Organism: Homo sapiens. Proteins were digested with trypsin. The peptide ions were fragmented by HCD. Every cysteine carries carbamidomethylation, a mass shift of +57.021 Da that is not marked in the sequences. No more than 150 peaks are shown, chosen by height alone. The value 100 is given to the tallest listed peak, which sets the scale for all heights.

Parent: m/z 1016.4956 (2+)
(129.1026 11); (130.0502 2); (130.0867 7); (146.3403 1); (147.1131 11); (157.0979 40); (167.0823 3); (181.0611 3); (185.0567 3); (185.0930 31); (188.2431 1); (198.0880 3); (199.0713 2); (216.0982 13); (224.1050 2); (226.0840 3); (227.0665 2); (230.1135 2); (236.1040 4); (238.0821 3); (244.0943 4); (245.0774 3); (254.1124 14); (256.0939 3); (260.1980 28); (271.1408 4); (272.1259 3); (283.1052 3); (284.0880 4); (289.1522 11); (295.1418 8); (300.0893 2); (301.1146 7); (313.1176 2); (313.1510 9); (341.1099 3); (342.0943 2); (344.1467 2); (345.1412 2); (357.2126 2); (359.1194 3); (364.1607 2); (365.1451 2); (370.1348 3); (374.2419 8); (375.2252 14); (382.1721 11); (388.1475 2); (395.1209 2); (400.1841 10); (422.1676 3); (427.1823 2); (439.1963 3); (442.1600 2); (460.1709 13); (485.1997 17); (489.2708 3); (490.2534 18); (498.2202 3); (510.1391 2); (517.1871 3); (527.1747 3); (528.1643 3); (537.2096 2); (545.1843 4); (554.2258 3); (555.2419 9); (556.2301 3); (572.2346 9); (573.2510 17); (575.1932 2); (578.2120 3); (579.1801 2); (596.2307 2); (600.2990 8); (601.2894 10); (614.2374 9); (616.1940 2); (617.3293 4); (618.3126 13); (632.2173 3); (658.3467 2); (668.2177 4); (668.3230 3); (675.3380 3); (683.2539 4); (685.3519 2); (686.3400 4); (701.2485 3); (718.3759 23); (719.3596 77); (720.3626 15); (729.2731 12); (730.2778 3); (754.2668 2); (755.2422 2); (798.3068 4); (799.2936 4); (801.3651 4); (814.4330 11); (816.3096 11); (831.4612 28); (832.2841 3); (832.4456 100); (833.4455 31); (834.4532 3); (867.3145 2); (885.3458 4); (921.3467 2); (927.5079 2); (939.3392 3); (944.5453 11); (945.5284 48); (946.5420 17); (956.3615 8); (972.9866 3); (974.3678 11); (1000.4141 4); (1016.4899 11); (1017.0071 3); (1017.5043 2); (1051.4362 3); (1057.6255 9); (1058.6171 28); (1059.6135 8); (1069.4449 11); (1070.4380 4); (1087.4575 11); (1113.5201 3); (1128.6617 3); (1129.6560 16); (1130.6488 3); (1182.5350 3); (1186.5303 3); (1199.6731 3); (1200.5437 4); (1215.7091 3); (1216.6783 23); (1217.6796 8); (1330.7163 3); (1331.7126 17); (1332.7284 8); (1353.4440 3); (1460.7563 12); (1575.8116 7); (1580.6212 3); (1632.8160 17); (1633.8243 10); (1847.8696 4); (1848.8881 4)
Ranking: {"SPSQGDEDSALILTQDN[+0.9840]LK": "very high"}
Chemical formula: C84H138N22O36; Theoretical neutral mass: 2030.9644 Da; Intensity explained: 68%; Bond coverage: 17 of 18; Protein match: Phosphatidylinositol-3-phosphate phosphatase MTMR7 (MTMR7, Q9Y216); Location: 593-611; Taxon: Homo sapiens; Neutral mass: 2030.977 Da; Order not fixed by the main ion series: G5-D6
Peak assignments: 147.1131 y1, 260.1980 y2, 375.2252 y3, 490.2534 y4, 618.3126 y5, 719.3596 y6, 832.4456 y7, 945.5284 y8, 1058.6171 y9, 1129.6560 y10, 1216.6783 y11, 1331.7126 y12, 1460.7563 y13, 1632.8160 y15, 972.9866 y18^2+, 185.0930 b2, 272.1259 b3, 400.1841 b4, 572.2346 b6, 816.3096 b8, 974.3678 b10, 1087.4575 b11, 1200.5437 b12, 129.1026 y1-H2O, 130.0867 y1-NH3, 357.2126 y3-H2O, 600.2990 y5-H2O, 601.2894 y5-NH3, 814.4330 y7-H2O, 167.0823 b2-H2O, 254.1124 b3-H2O, 382.1721 b4-H2O, 439.1963 b5-H2O, 554.2258 b6-H2O, 956.3615 b10-H2O, 1069.4449 b11-H2O, 1182.5350 b12-H2O, 157.0979 a2, 1016.4899 p^2+, 198.0880 SQ-H2O internal, 216.0982 SQ internal, 227.0665 DE-H2O internal, 230.1135 TQ internal, 244.0943 QD internal, 245.0774 DE internal, 295.1418 PSQ-H2O internal, 301.1146 QGD internal, 313.1510 PSQ internal, 344.1467 DN[+0.9840]L internal, 345.1412 TQD internal, 359.1194 QDN[+0.9840] internal, 388.1475 SQGD internal, 460.1709 TQDN[+0.9840] internal, 485.1997 PSQGD internal, 720.3626 y6 isotope, 833.4455 y7 isotope, 834.4532 y7 2nd isotope, 1059.6135 y9 isotope, 1217.6796 y11 isotope, 1633.8243 y15 isotope